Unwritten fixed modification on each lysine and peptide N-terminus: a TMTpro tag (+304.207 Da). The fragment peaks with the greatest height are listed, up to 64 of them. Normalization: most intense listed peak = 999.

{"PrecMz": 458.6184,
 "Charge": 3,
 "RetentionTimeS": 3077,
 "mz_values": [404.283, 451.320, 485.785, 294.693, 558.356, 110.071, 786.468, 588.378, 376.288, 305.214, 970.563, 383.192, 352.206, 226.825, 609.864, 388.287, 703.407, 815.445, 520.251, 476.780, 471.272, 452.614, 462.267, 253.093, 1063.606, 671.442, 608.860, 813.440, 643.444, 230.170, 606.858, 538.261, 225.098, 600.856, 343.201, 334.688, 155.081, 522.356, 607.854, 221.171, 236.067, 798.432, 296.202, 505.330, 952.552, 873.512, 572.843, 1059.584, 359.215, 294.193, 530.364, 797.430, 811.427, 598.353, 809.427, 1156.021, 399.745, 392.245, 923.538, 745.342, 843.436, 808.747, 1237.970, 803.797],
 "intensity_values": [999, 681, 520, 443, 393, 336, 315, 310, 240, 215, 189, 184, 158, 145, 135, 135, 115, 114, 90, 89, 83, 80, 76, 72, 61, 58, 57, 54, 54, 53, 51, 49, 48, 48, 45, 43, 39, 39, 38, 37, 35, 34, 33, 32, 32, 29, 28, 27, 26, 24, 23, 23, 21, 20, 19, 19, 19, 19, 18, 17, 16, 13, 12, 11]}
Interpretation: VPGLDHK
Match confidence: firm
Mods: only the fixed ones
Formula: C50[13C]14H106N12[15N]4O16
Monoisotopic mass: 1372.8324 Da
Precursor error: +0.7 ppm
Bonds covered: 6 of 6
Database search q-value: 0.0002
Ions assigned:
404.283  b1
451.320  y1
485.785  y6++
294.693  y2++
558.356  b3
110.071  imm H
786.468  b5
588.378  y2
376.288  a1
305.214  intact tag
970.563  y6
383.192  int PGLD
352.206  y3++
703.407  y3
520.251  int PGLDH
476.780  y6-H2O++
452.614  precursor-H2O+++
462.267  b6++
253.093  int DH
671.442  b4
643.444  a4
225.098  int DH-CO
343.201  y3-H2O++
155.081  int PG
952.552  y6-H2O
873.512  y5
530.364  a3
399.745  y4-H2O++

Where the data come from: Cleaved with trypsin. Which instrument? Orbitrap Fusion Lumos.